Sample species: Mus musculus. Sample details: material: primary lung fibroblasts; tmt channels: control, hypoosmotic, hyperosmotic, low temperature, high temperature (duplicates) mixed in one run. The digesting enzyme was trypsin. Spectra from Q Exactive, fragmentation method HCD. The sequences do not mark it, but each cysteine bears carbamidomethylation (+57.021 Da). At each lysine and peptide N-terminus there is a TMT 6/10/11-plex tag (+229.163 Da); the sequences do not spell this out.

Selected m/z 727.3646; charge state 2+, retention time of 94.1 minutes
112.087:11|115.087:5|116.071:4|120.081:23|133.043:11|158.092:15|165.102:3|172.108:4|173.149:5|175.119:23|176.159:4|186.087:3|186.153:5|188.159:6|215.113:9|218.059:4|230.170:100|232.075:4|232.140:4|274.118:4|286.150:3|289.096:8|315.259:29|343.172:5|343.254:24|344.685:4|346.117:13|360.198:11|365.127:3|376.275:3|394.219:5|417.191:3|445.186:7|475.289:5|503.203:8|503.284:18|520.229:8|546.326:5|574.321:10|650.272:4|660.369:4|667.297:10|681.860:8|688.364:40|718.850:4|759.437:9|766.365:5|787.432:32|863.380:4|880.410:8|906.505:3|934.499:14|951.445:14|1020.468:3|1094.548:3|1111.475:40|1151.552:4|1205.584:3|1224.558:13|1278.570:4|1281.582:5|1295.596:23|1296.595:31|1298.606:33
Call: ICANVFCGAGR - very high
PTMs: only the fixed ones
Elemental formula: C58[13C]4H101N18[15N]O17S2
Monoisotopic mass: 1452.7169 Da
Precursor error: -1.5 ppm
Explained intensity: 75%
Backbone bonds with an ion: 10 of 10
Protein match: Follistatin-related protein 1 (Fstl1, Q62356)
Taxon: Mus musculus
Neutral mass: 1452.715 Da
Order not fixed by the main ion series: none
Peak labels: 175.119: y1; 232.140: y2; 360.198: y4; 520.229: y5; 667.297: y6; 766.365: y7; 880.410: y8; 951.445: y9; 1111.475: y10; 343.254: b1; 503.284: b2; 574.321: b3; 688.364: b4; 787.432: b5; 934.499: b6; 1151.552: b8; 158.092: y1-NH3; 215.113: y2-NH3; 286.150: y3-NH3; 343.172: y4-NH3; 503.203: y5-NH3; 650.272: y6-NH3; 863.380: y8-NH3; 315.259: a1; 475.289: a2; 546.326: a3; 660.369: a4; 759.437: a5; 906.505: a6; 718.850: precursor-NH3 2+; 186.087: int(AN); 218.059: int(CG); 232.075: int(CA); 289.096: int(CGA); 346.117: int(CAN); 365.127: int(FCG); 445.186: int(CANV); 112.087: R-NH3 immonium; 120.081: F immonium; 133.043: C(cam) immonium; 230.170: cleaved tag